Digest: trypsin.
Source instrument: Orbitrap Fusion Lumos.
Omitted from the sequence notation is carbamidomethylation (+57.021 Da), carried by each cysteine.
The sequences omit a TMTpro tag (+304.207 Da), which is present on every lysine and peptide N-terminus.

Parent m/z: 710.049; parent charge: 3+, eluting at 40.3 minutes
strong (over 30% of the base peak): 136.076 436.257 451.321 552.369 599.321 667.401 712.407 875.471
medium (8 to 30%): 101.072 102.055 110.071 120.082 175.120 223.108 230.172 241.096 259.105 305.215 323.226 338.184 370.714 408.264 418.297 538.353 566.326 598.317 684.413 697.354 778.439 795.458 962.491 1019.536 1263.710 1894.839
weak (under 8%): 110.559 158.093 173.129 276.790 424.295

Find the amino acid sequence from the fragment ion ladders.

The precursor sits at m/z 710.049 with charge 3+, so the neutral mass is 2127.125 Da.

With water plus a proton (19.018) as the starting point, the y ladder from the C-terminus reads:
y1 451.321: +432.303 = K(+304.21)
y2 552.369: +101.048 = T
y3 667.401: +115.032 = D
y4 795.458: +128.057 = Q
What is left from the last y ion to MH+: 1332.67 = an unresolved gap

The b-ion series, read from the N-terminus, with a start of 1.007 (one proton):
b1 436.257: +435.250 = M with the terminal +304.21
b2 599.321: +163.064 = Y
b3 712.407: +113.086 = L/I
b4 875.471: +163.064 = Y
b5 962.491: +87.020 = S

From b 962.491, y 795.458 and the neutral mass: 371.19 = an unresolved gap

Reading, N- to C-terminus: MYLYS{371.19}QDTK (unresolved stretches are given as masses). I and L are not distinguished.

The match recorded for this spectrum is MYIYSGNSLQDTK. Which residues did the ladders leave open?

GNSL weighs 371.180, for the gap of 371.19.
Total: 2127.117 Da calculated, 2127.125 Da from the precursor.

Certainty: near certain, 99%
Ion assignments: b(3) = 712.407, b(2) = 599.321, immonium Y = 136.076, y(1) = 451.321, y(3) = 667.401, y(2) = 552.369, b(4) = 875.471, b(1) = 436.257, y(4) = 795.458, tag ion = 305.215, a(3) = 684.413, immonium Q = 101.072, internal SGN = 259.105, y(4)-NH3 = 778.439, internal SGN-H2O = 241.096, a(1) = 408.264, b(5) = 962.491, b(6) = 1019.536